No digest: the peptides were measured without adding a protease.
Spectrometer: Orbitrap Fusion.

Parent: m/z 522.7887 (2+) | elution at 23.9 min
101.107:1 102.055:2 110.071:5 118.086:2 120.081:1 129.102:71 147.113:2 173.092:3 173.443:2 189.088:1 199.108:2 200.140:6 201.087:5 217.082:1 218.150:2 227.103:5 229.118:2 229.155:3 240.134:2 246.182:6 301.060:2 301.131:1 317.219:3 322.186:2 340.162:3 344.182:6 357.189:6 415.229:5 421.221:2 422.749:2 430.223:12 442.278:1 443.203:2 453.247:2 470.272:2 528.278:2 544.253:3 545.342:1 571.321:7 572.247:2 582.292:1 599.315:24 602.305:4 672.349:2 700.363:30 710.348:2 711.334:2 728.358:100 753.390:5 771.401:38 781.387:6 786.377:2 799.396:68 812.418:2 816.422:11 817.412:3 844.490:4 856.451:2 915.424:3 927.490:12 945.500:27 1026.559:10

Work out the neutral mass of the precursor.
In daltons, 1043.563, from (m/z − 1.00728) × 2.

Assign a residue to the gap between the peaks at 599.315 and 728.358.
With a residue mass of 129.043, glutamate (E) matches the gap of 129.043.

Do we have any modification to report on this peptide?
No, none to report.

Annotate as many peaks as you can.
101.107: immonium K; 102.055: immonium E; 118.086: y1; 173.092: a2; 200.140: internal AK; 201.087: b2; 229.155: y2-NH3; 246.182: y2; 317.219: y3; 340.162: b3-NH3; 357.189: b3; 422.749: y7(2+); 442.278: a4; 453.247: b4-NH3; 470.272: b4; 528.278: internal ERLE; 571.321: a5; 582.292: b5-NH3; 599.315: b5; 700.363: a6; 710.348: b6-H2O; 711.334: b6-NH3; 728.358: b6; 771.401: a7; 781.387: b7-H2O; 799.396: b7; 844.490: y7; 927.490: b8

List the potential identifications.
AERLEEAKV - 99%

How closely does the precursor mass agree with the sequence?
Computed m/z 522.7878, giving +1.6 ppm error.